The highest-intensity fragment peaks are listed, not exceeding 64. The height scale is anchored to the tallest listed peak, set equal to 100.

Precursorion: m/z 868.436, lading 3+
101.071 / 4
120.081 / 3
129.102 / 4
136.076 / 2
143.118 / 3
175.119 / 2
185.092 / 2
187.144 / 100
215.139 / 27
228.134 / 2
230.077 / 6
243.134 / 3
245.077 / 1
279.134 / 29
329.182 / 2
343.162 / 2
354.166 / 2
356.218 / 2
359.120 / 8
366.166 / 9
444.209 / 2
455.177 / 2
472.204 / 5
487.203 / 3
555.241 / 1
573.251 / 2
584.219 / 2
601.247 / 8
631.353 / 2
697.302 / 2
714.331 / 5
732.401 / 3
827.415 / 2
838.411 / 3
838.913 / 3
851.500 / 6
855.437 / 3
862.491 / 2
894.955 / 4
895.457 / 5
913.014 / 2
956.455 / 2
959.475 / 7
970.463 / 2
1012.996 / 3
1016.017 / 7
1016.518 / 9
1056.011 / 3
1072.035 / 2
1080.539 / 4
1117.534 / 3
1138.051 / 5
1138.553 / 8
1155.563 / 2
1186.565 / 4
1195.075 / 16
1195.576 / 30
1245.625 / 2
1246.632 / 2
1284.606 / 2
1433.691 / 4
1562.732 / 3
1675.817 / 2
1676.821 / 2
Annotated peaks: y2 279.13; y3 366.17; y7 855.44; y8 970.46; y9 1117.53; y10 1245.63; y12 1433.69; y13 1562.73; y14 1675.82; y14++ 838.41; y15++ 894.96; y16++ 959.48; y17++ 1016.02; y18++ 1080.54; y19++ 1138.05; y20++ 1195.08; b2 215.14; b3 329.18; b4 444.21; b5 573.25; y18-NH3++ 1072.04; y20-NH3++ 1186.57; b5-H2O 555.24; a2 187.14; internal SP 185.09; internal LN 228.13; internal ND 230.08; internal EL 243.13; internal DE 245.08; internal LND 343.16; internal LEI 356.22; internal NDE 359.12; internal LNDE 472.20; internal DELE 487.20; imm F 120.08; imm Y 136.08; y14++ M+1 838.91; y15++ M+1 895.46; y17++ M+1 1016.52; y19++ M+1 1138.55; y20++ M+1 1195.58; y10 M+1 1246.63; y14 M+1 1676.82
Proposed peptide: TLNDELEIIEGMKFDRGYISPY, 99%
Theoretical neutral mass: 2602.2625 Da
Share of listed intensity explained: 86%
Backbone bonds with an ion: 15 of 21
Protein's organism: Homo sapiens
Measured neutral mass: 2602.286 Da

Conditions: The analysed material came from Homo sapiens. Conditions of this sample: clinical group: histologically normal; time: fetal; material: ovary; extract: basic reversed-phase peptide fractionation; method: basic reversed-phase fractionation, LTQ Orbitrap Velos; fraction: 21. Spectra were acquired by HCD fragmentation.